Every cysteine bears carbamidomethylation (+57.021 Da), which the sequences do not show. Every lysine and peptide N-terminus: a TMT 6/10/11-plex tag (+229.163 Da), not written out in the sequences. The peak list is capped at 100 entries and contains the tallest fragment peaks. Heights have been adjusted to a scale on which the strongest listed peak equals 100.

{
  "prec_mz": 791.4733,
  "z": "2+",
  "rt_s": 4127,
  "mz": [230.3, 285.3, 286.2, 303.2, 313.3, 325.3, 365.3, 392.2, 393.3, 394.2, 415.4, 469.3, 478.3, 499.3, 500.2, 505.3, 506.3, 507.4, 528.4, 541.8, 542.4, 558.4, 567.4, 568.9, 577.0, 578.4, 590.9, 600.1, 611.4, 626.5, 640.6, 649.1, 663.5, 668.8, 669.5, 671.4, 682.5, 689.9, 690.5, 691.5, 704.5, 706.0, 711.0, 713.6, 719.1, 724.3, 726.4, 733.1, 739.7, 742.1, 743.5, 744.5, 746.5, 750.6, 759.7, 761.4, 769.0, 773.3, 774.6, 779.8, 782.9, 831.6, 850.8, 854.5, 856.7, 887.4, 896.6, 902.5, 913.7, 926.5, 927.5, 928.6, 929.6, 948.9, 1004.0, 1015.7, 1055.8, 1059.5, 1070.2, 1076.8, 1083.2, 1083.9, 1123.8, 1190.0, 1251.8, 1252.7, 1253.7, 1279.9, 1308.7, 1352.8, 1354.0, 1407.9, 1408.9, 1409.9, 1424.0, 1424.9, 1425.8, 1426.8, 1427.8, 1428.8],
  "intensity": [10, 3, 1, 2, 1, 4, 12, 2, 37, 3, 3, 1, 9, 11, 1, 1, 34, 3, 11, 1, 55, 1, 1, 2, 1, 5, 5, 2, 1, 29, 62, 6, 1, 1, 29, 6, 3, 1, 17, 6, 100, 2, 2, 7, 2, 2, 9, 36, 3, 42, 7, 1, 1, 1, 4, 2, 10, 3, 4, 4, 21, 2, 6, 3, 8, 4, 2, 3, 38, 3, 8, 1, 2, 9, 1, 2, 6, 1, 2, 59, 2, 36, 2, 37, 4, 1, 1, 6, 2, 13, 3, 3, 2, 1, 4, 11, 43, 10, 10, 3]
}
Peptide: YIYGKPVQGV
Conf.: 0.99
Molecular formula: C70[13C]8H122N14[15N]2O18
Theoretical neutral mass: 1580.9332 Da
Mass error: -0.7 ppm
Share of listed intensity explained: 62%
Backbone bonds with an ion: 8 of 9
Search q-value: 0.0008
Residues the ladder does not order: P6-V7
Assigned peaks:
303.2  y3
499.3  y5
856.7  y6
913.7  y7
1076.8  y8
1190.0  y9
393.3  b1
506.3  b2
669.5  b3
726.4  b4
1083.9  b5
542.4  b5²⁺
1279.9  b7
640.6  b7²⁺
1407.9  b8
704.5  b8²⁺
733.1  b9²⁺
285.3  y3-H2O
896.6  y7-NH3
365.3  a1
478.3  a2
1055.8  a5
782.9  parent-H2O²⁺
394.2  b1 M+1
500.2  y5 M+1
507.4  b2 M+1
1408.9  b8 M+1

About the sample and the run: The sample derives from Homo sapiens. Sample conditions: material: bronchoalveolar lavage fluid supernatant; mixed groups: active TB pretreatment and end of treatment in one TMT set; extract: albumin and IgG depleted, C18 StageTip fractionated peptides; fraction: fraction 8. Proteolysis was carried out with trypsin. The mass spectrometer used was Orbitrap Fusion Lumos, with CID as the fragmentation method. Fragments were measured at unit resolution, so match them within 0.5 m/z.